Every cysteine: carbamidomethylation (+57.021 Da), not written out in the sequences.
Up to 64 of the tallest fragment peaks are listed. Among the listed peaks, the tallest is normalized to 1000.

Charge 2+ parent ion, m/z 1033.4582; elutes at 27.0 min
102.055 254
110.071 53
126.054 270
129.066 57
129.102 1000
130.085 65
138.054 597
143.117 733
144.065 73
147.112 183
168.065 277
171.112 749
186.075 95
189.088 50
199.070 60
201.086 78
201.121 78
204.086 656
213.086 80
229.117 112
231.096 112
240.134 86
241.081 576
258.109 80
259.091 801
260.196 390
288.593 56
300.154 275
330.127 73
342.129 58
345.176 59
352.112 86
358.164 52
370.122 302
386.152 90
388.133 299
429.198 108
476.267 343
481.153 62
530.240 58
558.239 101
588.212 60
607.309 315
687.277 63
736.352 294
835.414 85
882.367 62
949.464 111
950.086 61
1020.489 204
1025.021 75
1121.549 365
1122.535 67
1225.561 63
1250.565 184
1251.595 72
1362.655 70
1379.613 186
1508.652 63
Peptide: AVEEEEEETANVEMSEKL (0.99)
Error: -1.3 ppm; Intensity explained: 45%; Source protein: Microtubule-associated protein 1A (MAP1A, P78559); Organism: Homo sapiens; Neutral mass: 2064.902 Da
Labelled peaks: 102.055 -> E immonium | 143.117 -> a_2 | 171.112 -> b_2 | 260.196 -> y_2 | 300.154 -> b_3 | 345.176 -> SEK internal | 370.122 -> EEE-H2O internal | 388.133 -> EEE internal | 429.198 -> b_4 | 476.267 -> y_4 | 530.240 -> a_5 | 558.239 -> b_5 | 607.309 -> y_5 | 687.277 -> b_6 | 736.352 -> y_6 | 835.414 -> y_7 | 949.464 -> y_8 | 1020.489 -> y_9 | 1121.549 -> y_10 | 1379.613 -> y_12 | 1508.652 -> y_13

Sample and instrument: The biological source of the sample is Homo sapiens. The sample: run type: fraction series; material: post-mortem brain tissue; clinical group: dementia; fraction: ERLIC fraction 17. Fragmentation was carried out by HCD.